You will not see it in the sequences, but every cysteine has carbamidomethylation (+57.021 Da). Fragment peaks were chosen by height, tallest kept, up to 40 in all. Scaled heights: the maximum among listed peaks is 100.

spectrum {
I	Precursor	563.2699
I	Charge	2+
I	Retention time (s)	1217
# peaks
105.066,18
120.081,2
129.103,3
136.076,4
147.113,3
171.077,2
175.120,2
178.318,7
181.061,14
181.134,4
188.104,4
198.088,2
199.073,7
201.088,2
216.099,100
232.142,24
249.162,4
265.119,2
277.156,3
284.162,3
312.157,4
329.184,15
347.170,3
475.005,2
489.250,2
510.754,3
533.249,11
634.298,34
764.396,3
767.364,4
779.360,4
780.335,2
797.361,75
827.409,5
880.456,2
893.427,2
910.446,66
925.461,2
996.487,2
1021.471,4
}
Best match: SQIYTWDGR (very strong)
PTMs: none
Chemical formula: C50H72N14O16
Precursor mass error: +0.2 ppm
Cleavages seen: 7 of 8
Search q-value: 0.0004
Protein match: Cap-specific mRNA (nucleoside-2'-O-)-methyltransferase 1 (CMTR1, Q8N1G2)
Protein positions: 609-617
Organism: Homo sapiens
Observed mass: 1124.525 Da
Order taken from the database: S1-Q2
Annotated peaks:
m/z 175.12: y1 +R
m/z 232.14: y2 +G
m/z 347.17: y3 +D
m/z 533.25: y4 +W
m/z 634.30: y5 +T
m/z 797.36: y6 +Y
m/z 910.45: y7 +I
m/z 216.10: b2 +SQ
m/z 329.18: b3 +I
m/z 780.34: y6-NH3
m/z 893.43: y7-NH3
m/z 1021.47: y8-NH3
m/z 510.75: y8-H2O++
m/z 198.09: b2-H2O
m/z 199.07: b2-NH3
m/z 312.16: b3-NH3
m/z 188.10: a2
m/z 249.16: IY-CO internal
m/z 265.12: YT internal
m/z 277.16: IY internal
m/z 136.08: immonium Y

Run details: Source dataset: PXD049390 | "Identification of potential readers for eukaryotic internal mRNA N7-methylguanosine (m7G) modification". The sample is from Homo sapiens. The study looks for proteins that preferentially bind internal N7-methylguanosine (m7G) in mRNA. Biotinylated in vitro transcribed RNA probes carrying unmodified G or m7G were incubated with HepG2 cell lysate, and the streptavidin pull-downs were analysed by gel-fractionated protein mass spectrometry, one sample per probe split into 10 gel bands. Conditions of this sample: strain: HepG2; material: cell lysate; extract: biotinylated RNA probe streptavidin pull-down; fraction: gel band 03. The protease here was trypsin. Spectra from Orbitrap Fusion Lumos.